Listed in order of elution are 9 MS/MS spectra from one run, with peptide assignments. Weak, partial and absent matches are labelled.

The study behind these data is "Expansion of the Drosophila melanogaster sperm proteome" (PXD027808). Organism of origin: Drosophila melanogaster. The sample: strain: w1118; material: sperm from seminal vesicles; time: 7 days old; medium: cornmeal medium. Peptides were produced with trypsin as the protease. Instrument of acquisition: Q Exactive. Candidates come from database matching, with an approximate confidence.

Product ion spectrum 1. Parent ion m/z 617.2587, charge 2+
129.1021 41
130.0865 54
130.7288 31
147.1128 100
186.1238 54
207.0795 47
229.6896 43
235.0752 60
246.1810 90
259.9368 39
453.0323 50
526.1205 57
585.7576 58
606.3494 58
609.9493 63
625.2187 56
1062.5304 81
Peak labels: 147.1128 = y1+; 246.1810 = y2+; 235.0752 = b2+; 129.1021 = y1-H2O+; 130.0865 = y1-NH3+; 207.0795 = a2+
Potential peptides:
  M[+15.9949]SENM[+15.9949]YAEVK - 0.90
Calculated mass: 1232.5053 Da

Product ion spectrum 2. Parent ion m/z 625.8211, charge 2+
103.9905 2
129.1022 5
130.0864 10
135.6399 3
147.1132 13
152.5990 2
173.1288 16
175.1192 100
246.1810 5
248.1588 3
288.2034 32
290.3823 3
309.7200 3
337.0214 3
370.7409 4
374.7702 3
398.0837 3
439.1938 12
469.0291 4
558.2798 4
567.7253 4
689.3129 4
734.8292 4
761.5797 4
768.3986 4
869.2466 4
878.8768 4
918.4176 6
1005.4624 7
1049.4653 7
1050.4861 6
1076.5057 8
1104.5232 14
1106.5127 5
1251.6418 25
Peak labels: none made
Potential peptides: not identified

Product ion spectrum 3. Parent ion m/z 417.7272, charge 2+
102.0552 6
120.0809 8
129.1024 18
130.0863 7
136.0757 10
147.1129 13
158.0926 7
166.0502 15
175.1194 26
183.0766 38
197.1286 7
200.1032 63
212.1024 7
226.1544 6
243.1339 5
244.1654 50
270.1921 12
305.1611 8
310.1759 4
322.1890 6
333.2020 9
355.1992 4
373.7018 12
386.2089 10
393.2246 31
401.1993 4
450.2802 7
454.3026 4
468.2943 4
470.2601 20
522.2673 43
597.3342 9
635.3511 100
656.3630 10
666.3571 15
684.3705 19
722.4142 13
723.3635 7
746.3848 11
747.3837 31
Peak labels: 175.1194 = y1+; 322.1890 = y2+; 393.2246 = y3+; 522.2673 = y4+; 635.3511 = y5+; 200.1032 = b2+; 158.0926 = y1-NH3+; 305.1611 = y2-NH3+; 746.3848 = y6-NH3+; 183.0766 = b2-NH3+; 243.1339 = int. IE; 102.0552 = Imm-E; 120.0809 = Imm-F
Potential peptides:
  AQIEAFR - 0.99
Calculated mass: 833.4396 Da

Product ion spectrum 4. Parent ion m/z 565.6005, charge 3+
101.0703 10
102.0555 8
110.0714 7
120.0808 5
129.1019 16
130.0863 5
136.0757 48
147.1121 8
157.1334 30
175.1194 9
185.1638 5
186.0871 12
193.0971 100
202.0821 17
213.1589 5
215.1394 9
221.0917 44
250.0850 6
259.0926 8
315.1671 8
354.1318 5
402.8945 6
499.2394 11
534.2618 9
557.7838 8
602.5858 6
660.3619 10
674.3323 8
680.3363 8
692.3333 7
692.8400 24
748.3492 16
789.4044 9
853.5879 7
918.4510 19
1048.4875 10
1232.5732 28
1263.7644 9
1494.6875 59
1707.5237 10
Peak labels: 175.1194 = y1+; 660.3619 = y5+; 789.4044 = y6+; 918.4510 = y7+; 1232.5732 = y10+; 221.0917 = b2+; 193.0971 = a2+; 186.0871 = int. GQ; 259.0926 = int. EE; 101.0703 = Imm-Q; 102.0555 = Imm-E; 136.0757 = Imm-Y
Potential peptides:
  GYELGQEEEEDLKR - 0.90
Calculated mass: 1693.7795 Da

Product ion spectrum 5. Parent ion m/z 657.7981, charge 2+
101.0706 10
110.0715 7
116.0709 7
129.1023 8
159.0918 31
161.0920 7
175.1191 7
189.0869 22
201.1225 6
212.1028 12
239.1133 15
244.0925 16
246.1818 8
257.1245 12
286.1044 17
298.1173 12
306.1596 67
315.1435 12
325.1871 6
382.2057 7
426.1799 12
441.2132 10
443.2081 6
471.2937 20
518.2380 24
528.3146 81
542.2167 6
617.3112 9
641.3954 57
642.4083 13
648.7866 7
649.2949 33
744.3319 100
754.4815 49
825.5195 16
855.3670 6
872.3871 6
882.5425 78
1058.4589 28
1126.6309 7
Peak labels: 175.1191 = y1+; 306.1596 = y2+; 518.2380 = y4+; 744.3319 = y6+; 872.3871 = y7+; 1058.4589 = y8+; 257.1245 = b2+; 443.2081 = b3+; 315.1435 = y5-H2O++; 855.3670 = y7-NH3+; 239.1133 = b2-H2O+; 426.1799 = b3-NH3+; 101.0706 = a1+; 648.7866 = prec-H2O++; 159.0918 = Imm-W
Potential peptides:
  QQWQPEPDMR - 0.99
Calculated mass: 1313.5823 Da
Another precursor seems to contribute: STDQGAILGPGAVK (2+), giving 189.0869 = b2+; 246.1818 = y2+; 471.2937 = y5+; 528.3146 = y6+; 641.3954 = y7+; 754.4815 = y8+; 825.5195 = y9+; 882.5425 = y10+

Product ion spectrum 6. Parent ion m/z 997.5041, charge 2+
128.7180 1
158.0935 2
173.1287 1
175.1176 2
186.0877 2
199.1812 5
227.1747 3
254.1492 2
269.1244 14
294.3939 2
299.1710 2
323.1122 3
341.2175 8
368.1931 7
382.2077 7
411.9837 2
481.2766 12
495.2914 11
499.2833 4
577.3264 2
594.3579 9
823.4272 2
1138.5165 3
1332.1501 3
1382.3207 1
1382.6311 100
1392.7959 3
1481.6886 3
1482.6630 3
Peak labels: 175.1176 = y1+; 1138.5165 = y10+; 1382.6311 = y12+; 1481.6886 = y13+; 227.1747 = b2+; 341.2175 = b3+; 158.0935 = y1-NH3+; 495.2914 = b5-H2O+; 594.3579 = b6-H2O+; 199.1812 = a2+; 186.0877 = int. NA; 299.1710 = int. INA
Potential peptides:
  IINATVPFANEYLGNSDR - 0.90
Calculated mass: 1992.9905 Da

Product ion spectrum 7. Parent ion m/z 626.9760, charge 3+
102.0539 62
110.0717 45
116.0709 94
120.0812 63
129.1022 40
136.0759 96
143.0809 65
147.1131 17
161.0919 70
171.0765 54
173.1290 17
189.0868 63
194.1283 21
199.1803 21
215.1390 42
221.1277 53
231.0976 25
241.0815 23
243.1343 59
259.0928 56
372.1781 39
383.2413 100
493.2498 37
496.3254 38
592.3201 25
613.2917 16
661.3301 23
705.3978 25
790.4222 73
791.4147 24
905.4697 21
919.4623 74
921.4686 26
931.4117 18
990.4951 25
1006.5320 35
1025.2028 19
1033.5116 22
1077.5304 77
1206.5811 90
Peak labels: 147.1131 = y1+; 383.2413 = y3+; 496.3254 = y4+; 790.4222 = y6+; 919.4623 = y7+; 990.4951 = y8+; 1077.5304 = y9+; 1206.5811 = y10+; 189.0868 = b2+; 129.1022 = y1-H2O+; 171.0765 = b2-H2O+; 161.0919 = a2+; 215.1390 = int. EL-CO; 231.0976 = int. TE; 241.0815 = int. EE-H2O; 243.1343 = int. EL; 259.0928 = int. EE; 372.1781 = int. EEL; 102.0539 = Imm-E; 110.0717 = Imm-H; 136.0759 = Imm-Y
Potential peptides:
  STEELLESAEYMIHVK - 0.99
Calculated mass: 1877.9081 Da

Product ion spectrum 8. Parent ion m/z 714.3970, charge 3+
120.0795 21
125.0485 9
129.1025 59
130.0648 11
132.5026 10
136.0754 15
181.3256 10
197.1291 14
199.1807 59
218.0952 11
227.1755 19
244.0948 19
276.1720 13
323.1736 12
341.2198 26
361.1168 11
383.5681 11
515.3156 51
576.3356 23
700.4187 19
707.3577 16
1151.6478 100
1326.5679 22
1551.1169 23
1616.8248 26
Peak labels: 515.3156 = y5+; 1151.6478 = y11+; 576.3356 = y11++; 227.1755 = b2+; 341.2198 = b3+; 129.1025 = y1-H2O+; 199.1807 = a2+; 197.1291 = int. VP; 276.1720 = int. FK; 361.1168 = int. NMD; 120.0795 = Imm-F
Potential peptides:
  LLNMDQFKPPELTVPSLAK - 0.60
  something unlisted - 0.40

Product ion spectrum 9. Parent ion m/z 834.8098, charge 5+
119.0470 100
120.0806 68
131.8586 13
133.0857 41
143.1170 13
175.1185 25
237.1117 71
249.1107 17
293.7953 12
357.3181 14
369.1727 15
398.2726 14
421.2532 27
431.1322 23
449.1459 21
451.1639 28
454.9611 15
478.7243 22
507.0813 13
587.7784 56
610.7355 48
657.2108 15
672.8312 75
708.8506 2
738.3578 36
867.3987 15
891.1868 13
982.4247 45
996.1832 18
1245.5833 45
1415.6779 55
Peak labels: 175.1185 = y1+; 421.2532 = y3+; 738.3578 = y6+; 867.3987 = y7+; 982.4247 = y8+; 478.7243 = b8++; 587.7784 = b10++; 1245.5833 = b11+; 672.8312 = b12++; 1415.6779 = b13+; 120.0806 = Imm-F
Potential peptides:
  VFHNIDTEFAAVAVVGVGLEGIGFNELEM[+15.9949]LDEGMEFVR - 0.90
Calculated mass: 4169.0126 Da